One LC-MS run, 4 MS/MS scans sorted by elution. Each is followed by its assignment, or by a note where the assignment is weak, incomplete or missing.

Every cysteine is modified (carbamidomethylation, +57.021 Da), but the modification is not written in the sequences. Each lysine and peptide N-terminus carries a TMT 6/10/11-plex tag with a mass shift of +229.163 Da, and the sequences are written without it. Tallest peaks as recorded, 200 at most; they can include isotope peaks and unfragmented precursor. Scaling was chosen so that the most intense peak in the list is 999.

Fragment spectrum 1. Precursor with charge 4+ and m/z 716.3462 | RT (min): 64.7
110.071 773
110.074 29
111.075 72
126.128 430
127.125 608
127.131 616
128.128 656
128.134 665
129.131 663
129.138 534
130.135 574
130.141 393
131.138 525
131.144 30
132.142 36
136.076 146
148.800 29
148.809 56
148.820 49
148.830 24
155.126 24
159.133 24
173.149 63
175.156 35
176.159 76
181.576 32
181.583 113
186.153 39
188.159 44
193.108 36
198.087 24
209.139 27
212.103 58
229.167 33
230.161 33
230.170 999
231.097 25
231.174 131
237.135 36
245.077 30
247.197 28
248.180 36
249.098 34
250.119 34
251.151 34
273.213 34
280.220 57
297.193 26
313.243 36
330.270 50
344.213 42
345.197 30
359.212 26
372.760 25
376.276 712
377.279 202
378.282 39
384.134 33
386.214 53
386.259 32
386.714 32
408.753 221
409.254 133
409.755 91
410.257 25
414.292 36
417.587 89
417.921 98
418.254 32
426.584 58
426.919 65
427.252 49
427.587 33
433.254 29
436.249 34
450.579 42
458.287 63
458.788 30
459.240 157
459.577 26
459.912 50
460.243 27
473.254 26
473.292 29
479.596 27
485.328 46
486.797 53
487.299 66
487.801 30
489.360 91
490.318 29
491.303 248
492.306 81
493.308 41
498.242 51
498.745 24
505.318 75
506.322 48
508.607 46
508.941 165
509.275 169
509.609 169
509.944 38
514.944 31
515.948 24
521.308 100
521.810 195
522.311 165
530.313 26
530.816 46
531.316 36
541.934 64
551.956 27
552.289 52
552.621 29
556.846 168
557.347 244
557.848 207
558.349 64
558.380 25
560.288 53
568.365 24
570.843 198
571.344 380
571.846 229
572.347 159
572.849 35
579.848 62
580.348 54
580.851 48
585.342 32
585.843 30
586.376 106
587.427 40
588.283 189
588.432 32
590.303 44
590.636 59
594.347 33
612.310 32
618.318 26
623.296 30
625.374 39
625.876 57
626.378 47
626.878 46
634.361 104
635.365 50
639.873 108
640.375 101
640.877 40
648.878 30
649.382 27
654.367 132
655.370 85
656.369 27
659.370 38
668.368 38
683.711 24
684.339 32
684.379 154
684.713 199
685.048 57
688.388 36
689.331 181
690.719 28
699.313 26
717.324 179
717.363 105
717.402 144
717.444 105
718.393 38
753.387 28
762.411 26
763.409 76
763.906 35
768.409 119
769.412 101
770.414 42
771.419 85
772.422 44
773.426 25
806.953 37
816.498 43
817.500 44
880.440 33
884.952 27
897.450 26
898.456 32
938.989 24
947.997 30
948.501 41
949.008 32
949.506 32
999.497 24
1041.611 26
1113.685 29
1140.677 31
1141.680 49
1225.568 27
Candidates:
- KNDVGS(ph)VHMDENTENYDK (favoured)
- KNDVGSVHMDENT(ph)ENYDK (outside chance)
Fragment assignments for the leading candidate:
110.071 immonium H
111.075 immonium H+i
126.128 reporter
127.125 reporter
127.131 reporter
128.128 reporter
128.134 reporter
129.131 reporter
129.138 reporter
130.135 reporter
130.141 reporter
131.138 reporter
131.144 reporter
132.142 reporter+i
136.076 immonium Y
230.170 cleaved tag
231.174 cleaved tag+i
376.276 y1
377.279 y1+i
378.282 y1+2i
384.134 int HMD
408.753 b3(2+)
409.254 b3(2+)+i
409.755 b3(2+)+2i
410.257 b3(2+)+3i
458.287 b4(2+)
458.788 b4(2+)+i
459.240 b8(3+)
459.577 b8(3+)+i
473.292 y2-H2O
486.797 b5(2+)
491.303 y2
492.306 y2+i
493.308 y2+2i
521.308 b6-H3PO4(2+)
570.843 b7-H3PO4(2+)
587.427 b1
654.367 y3
655.370 y3+i
656.369 y3+2i
762.411 b10-H3PO4(2+)
768.409 y4
769.412 y4+i
770.414 y4+2i
816.498 b3
817.500 b3+i
897.450 y5
1041.611 b6-H3PO4
1140.677 b7-H3PO4

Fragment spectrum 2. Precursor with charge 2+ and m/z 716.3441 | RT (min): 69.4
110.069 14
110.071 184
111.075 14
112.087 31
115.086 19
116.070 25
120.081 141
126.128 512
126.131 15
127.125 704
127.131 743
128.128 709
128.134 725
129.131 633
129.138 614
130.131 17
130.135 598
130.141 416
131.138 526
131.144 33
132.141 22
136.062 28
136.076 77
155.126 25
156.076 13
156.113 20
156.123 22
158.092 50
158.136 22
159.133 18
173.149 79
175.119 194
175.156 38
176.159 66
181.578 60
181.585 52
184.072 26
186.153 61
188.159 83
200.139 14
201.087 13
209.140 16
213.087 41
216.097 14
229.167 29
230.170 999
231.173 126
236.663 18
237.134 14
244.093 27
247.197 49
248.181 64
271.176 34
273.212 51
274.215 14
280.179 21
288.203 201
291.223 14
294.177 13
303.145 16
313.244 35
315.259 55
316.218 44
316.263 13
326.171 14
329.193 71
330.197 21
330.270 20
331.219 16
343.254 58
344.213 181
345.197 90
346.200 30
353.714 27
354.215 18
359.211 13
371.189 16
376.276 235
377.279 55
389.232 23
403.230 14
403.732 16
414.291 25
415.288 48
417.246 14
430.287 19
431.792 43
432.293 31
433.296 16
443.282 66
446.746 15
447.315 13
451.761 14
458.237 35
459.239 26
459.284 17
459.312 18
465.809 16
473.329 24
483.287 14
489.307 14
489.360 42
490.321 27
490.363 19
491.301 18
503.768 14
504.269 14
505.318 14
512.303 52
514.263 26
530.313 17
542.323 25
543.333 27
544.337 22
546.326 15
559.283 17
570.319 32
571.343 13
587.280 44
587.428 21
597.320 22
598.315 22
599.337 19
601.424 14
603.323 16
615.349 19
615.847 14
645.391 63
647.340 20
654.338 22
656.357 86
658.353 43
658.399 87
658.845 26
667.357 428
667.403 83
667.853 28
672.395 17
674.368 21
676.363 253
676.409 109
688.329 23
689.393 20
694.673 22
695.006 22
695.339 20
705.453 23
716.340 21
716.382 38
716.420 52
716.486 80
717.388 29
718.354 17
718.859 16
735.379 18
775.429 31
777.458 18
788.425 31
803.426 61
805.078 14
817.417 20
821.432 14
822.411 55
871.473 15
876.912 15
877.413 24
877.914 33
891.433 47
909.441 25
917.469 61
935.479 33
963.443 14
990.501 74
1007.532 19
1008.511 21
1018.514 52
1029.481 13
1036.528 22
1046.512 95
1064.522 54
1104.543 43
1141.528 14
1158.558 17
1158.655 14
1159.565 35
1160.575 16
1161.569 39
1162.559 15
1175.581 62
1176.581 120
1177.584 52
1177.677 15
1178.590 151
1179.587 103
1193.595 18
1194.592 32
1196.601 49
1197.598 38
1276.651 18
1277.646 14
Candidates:
- NVS(ph)SGFNEIR (secure)
Calculated monoisotopic mass: 1430.6758 Da; Precursor error: -1.5 ppm; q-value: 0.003; Residues the ladder does not order: G5-N7
Fragment assignments:
112.087 immonium R-NH3
120.081 immonium F
126.128 reporter
126.131 reporter
127.125 reporter
127.131 reporter
128.128 reporter
128.134 reporter
129.131 reporter
129.138 reporter
130.131 reporter
130.135 reporter
130.141 reporter
131.138 reporter
131.144 reporter
132.141 reporter+i
158.092 y1-NH3
175.119 y1
230.170 cleaved tag
231.173 cleaved tag+i
271.176 y2-NH3
288.203 y2
316.218 a1
344.213 b1
415.288 a2
417.246 y3
443.282 b2
512.303 b3-H3PO4
514.263 y4-NH3
599.337 b4-H3PO4
656.357 b5-H3PO4
667.357 precursor-H3PO4(2+)
667.853 precursor-H3PO4(2+)+i
718.354 y6-NH3
735.379 y6
803.426 b6-H3PO4
822.411 y7
891.433 y8-H3PO4
917.469 b7-H3PO4
990.501 y9-H3PO4
1046.512 b8-H3PO4

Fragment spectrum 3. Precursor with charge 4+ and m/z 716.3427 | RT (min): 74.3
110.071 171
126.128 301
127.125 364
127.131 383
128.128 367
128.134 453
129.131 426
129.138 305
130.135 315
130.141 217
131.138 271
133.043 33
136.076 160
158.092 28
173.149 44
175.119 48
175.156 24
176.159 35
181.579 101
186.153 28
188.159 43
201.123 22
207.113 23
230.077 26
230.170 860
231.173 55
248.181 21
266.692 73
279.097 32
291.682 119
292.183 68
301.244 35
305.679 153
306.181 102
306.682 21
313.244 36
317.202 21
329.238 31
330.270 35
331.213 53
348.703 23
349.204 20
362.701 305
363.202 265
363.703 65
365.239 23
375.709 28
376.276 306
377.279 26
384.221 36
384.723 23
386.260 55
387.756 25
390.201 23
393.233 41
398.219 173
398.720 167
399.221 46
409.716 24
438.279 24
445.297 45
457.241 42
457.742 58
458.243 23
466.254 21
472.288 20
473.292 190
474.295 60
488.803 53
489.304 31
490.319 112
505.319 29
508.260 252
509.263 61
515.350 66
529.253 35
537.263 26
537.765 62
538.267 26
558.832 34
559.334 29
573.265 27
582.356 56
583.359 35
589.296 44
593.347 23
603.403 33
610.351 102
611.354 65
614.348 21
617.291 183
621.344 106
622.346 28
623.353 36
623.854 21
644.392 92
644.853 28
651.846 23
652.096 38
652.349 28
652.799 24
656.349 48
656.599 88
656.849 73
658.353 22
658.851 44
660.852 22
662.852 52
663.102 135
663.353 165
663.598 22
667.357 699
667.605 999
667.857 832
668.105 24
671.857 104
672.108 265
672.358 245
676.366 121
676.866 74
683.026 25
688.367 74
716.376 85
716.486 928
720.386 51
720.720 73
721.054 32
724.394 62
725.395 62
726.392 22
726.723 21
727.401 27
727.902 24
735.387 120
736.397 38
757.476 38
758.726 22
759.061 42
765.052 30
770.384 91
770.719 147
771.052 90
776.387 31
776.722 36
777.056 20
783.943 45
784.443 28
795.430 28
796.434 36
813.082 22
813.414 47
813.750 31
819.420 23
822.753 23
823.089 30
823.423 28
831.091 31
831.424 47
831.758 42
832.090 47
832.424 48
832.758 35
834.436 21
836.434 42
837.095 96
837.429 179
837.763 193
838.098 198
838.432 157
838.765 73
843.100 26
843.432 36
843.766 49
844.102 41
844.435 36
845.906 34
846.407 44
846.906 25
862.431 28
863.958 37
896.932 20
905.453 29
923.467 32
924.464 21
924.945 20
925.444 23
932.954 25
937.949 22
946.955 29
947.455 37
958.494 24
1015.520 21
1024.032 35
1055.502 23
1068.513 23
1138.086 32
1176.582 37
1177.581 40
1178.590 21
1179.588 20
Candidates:
- YDINTSCIS(ph)REGT(ph)TTLERK (favoured)
- YDINTS(ph)CISREGT(ph)TTLERK (outside chance)
- YDINTSCIS(ph)REGTT(ph)TLERK (outside chance)
Fragment assignments for the leading candidate:
126.128 reporter
127.125 reporter
127.131 reporter
128.128 reporter
128.134 reporter
129.131 reporter
129.138 reporter
130.135 reporter
130.141 reporter
131.138 reporter
133.043 immonium C(cam)
136.076 immonium Y
230.170 cleaved tag
231.173 cleaved tag+i
266.692 y2(2+)
331.213 y3(2+)
365.239 a1
376.276 y1
377.279 y1+i
387.756 y4(2+)
393.233 b1
438.279 y5(2+)
488.803 y6(2+)
489.304 y6(2+)+i
508.260 b2
509.263 b2+i
515.350 y2-NH3
558.832 y8-H3PO4(2+)
559.334 y8-H3PO4(2+)+i
593.347 a3
621.344 b3
622.346 b3+i
623.353 y9-H3PO4(2+)
623.854 y9-H3PO4(2+)+i
644.392 y3-NH3
735.387 b4
736.397 b4+i
757.476 y4-NH3
836.434 b5
905.453 b6-H2O
923.467 b6
924.464 b6+i

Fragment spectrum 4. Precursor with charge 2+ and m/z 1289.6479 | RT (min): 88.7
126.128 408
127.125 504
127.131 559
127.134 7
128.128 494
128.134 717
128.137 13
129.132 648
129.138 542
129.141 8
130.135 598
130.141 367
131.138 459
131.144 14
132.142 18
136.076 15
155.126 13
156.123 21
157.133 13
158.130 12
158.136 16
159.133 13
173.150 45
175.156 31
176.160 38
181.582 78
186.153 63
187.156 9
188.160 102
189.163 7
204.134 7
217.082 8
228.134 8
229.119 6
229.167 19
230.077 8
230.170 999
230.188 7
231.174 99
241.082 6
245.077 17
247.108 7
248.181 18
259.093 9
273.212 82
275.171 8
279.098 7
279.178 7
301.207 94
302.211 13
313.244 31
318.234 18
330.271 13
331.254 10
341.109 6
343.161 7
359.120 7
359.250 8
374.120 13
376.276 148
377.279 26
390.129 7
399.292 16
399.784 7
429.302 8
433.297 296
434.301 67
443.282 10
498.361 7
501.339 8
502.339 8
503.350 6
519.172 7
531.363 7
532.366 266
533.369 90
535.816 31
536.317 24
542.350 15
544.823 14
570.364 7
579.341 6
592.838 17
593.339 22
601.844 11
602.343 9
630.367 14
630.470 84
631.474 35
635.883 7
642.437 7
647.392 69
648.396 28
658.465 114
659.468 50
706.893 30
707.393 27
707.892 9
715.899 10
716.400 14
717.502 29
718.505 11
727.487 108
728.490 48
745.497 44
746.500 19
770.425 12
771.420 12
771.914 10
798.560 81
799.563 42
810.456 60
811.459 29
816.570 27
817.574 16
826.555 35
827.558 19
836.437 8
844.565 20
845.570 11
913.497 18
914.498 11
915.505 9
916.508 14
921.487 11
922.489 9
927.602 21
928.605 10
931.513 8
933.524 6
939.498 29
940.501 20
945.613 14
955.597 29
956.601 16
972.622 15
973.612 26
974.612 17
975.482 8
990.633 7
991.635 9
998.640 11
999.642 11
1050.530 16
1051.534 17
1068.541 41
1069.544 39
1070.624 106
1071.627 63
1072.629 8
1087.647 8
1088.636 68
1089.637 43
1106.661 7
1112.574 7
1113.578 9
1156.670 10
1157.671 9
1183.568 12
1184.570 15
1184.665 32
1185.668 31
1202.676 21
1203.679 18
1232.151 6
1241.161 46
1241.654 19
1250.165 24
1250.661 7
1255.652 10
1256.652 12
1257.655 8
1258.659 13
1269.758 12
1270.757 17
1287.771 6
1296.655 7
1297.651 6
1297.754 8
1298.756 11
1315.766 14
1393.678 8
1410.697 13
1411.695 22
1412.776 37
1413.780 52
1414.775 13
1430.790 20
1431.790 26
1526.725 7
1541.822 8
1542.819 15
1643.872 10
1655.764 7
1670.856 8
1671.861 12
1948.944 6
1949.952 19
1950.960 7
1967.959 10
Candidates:
- AKS(ph)VEDNLDEEYDVGK (secure)
Calculated monoisotopic mass: 2577.2820 Da; Precursor error: -0.3 ppm; Residues the ladder does not order: S3-D6
Fragment assignments:
126.128 reporter
127.125 reporter
127.131 reporter
127.134 reporter
128.128 reporter
128.134 reporter
128.137 reporter
129.132 reporter
129.138 reporter
129.141 reporter
130.135 reporter
130.141 reporter
131.138 reporter
131.144 reporter
132.142 reporter+i
136.076 immonium Y
217.082 int ED-CO
228.134 int NL
229.119 int VE
230.077 int DN
230.170 cleaved tag
231.174 cleaved tag+i
241.082 int EE-H2O
245.077 int ED
259.093 int EE
273.212 a1
279.098 int YD
301.207 b1
302.211 b1+i
341.109 int EDN-H2O
343.161 int DNL
359.120 int EDN
359.250 y1-NH3
374.120 int DEE
376.276 y1
377.279 y1+i
433.297 y2
434.301 y2+i
532.366 y3
533.369 y3+i
630.367 y4-NH3
630.470 a2
631.474 a2+i
647.392 y4
648.396 y4+i
658.465 b2
659.468 b2+i
706.893 b9-H3PO4(2+)
707.393 b9-H3PO4(2+)+i
707.892 b9-H3PO4(2+)+2i
727.487 b3-H3PO4
728.490 b3-H3PO4+i
810.456 y5
811.459 y5+i
826.555 b4-H3PO4
827.558 b4-H3PO4+i
921.487 y6-H2O
922.489 y6-H2O+i
939.498 y6
940.501 y6+i
955.597 b5-H3PO4
956.601 b5-H3PO4+i
1050.530 y7-H2O
1051.534 y7-H2O+i
1068.541 y7
1069.544 y7+i
1070.624 b6-H3PO4
1071.627 b6-H3PO4+i
1072.629 b6-H3PO4+2i
1183.568 y8
1184.570 y8+i
1184.665 b7-H3PO4
1185.668 b7-H3PO4+i
1296.655 y9
1297.651 y9+i
1297.754 b8-H3PO4
1298.756 b8-H3PO4+i
1393.678 y10-NH3
1410.697 y10
1412.776 b9-H3PO4
1413.780 b9-H3PO4+i
1414.775 b9-H3PO4+2i
1541.822 b10-H3PO4
1670.856 b11-H3PO4
1671.861 b11-H3PO4+i
1948.944 b13-H3PO4

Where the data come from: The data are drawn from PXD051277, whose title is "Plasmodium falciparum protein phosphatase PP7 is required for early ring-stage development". The biological material was derived from Plasmodium falciparum 3D7. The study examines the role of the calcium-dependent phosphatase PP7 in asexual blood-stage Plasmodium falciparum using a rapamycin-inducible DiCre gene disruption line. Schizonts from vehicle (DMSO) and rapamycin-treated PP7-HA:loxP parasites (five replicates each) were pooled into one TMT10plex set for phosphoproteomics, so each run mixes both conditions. Sample details: strain: 3D7 DiCre PP7-HA:loxP; material: schizonts (saponin-lysed parasite pellet); medium: RPMI 1640 with Albumax II in human erythrocytes; extract: SMOAC phosphopeptide enrichment, basic reversed-phase fractionation; tmt channels: vehicle (DMSO) vs rapamycin-induced PP7 disruption, 5 each; fraction: fraction 4. The digesting enzyme was trypsin. Instrument used: Orbitrap Eclipse. Fragmentation used: HCD.